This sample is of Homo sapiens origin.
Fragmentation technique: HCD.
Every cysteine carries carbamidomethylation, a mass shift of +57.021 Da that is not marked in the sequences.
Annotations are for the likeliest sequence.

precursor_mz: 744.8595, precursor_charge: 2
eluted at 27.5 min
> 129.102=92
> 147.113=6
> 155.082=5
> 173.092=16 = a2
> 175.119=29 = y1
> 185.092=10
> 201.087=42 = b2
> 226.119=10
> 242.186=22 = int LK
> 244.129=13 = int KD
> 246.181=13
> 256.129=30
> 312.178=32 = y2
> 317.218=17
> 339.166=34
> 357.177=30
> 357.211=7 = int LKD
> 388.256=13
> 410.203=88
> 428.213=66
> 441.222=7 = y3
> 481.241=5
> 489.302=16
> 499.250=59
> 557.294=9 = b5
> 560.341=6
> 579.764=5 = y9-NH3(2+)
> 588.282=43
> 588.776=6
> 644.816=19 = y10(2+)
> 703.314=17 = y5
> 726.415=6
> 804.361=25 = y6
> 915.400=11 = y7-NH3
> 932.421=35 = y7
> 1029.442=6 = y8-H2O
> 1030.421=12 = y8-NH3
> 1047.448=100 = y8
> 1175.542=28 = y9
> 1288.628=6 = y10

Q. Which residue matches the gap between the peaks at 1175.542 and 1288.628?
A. The separation is 113.086, consistent with leucine or isoleucine (L/I) at residue mass 113.084.

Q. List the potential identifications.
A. AELKDQTDFEHR
Estimated confidence: 99%

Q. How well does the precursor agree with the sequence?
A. The error is +2.7 ppm, given a calculated m/z of 744.8575.

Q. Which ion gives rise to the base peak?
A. What appears at m/z 1047.448 is y8, namely the last 8 residues (DQTDFEHR), charge 1+.

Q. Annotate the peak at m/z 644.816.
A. m/z 644.816 represents y10(2+), namely the last 10 residues (LKDQTDFEHR), charge 2+.

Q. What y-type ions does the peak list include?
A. y1, y2, y3, y5, y6, y7, y8, y9 and y10.